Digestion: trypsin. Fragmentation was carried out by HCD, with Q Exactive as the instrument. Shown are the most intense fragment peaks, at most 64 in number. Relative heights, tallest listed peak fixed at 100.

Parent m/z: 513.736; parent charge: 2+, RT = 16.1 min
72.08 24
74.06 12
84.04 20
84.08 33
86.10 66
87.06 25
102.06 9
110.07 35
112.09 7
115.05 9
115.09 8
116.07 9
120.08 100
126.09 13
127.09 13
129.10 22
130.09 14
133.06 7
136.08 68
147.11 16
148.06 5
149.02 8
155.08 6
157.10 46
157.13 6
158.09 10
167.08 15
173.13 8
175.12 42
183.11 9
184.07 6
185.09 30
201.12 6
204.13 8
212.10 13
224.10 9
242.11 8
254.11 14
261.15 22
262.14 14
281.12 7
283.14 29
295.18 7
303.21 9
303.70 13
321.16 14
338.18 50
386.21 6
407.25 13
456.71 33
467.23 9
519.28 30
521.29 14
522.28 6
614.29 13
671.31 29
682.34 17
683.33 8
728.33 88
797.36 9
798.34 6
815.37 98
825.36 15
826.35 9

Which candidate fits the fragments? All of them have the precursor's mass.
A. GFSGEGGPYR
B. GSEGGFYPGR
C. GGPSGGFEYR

Option C, GGPSGGFEYR. Looking at matched b and y ions, we get 2 for A, 1 for B and 10 for C.

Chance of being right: 99%
Fragment ions:
  84.04 E-18 immonium
  87.06 a2
  102.06 E immonium
  112.09 R-17 immonium
  115.05 b2
  120.08 F immonium
  127.09 int(GP-28)
  136.08 Y immonium
  155.08 int(GP)
  157.10 int(PS-28)
  158.09 y1-17
  167.08 int(PS-18)
  175.12 y1
  185.09 int(PS)
  212.10 b3
  224.10 int(GPS-18)
  242.11 int(GPS)
  281.12 b4-18
  321.16 y2-17
  338.18 y2
  456.71 y8(2+)
  467.23 y3
  614.29 y4
  671.31 y5
  728.33 y6
  797.36 y7-18
  798.34 y7-17
  815.37 y7